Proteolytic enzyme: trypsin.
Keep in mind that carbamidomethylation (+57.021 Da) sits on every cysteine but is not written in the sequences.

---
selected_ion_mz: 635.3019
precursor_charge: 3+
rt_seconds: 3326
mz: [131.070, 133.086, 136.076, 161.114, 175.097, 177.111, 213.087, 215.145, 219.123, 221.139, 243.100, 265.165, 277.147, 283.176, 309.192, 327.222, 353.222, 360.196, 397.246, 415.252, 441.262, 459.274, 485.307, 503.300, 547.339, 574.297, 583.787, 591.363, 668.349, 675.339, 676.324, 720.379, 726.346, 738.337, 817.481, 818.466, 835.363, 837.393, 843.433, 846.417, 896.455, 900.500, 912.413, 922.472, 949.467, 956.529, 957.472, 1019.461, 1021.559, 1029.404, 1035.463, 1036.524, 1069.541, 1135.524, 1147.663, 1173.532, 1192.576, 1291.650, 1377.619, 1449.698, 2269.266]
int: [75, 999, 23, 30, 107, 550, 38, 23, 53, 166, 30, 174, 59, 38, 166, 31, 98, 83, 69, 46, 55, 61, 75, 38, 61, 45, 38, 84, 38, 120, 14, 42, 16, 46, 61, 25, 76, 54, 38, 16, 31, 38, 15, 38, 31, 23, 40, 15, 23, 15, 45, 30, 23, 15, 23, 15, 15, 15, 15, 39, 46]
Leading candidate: SNPDLWGVSLCTVDGQR
Posterior probability: 90%
PTMs: only the fixed ones; Formula: C80H126N24O28S; Monoisotopic mass: 1902.8894 Da; Precursor mass error: -2.9 ppm; Bonds covered: 6 of 16; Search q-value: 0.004; Neutral mass: 1902.884 Da; Residues the ladder does not order: S1-L5, W6-V8, S9-L10, V13-D14, G15-R17
Fragment assignments: {"y3": 360.20, "y5": 574.30, "y6": 675.34, "y7": 835.36, "y9": 1035.46, "y12": 1377.62, "b10": 1069.54, "y11-18": 1173.53, "y15-17^2": 843.43}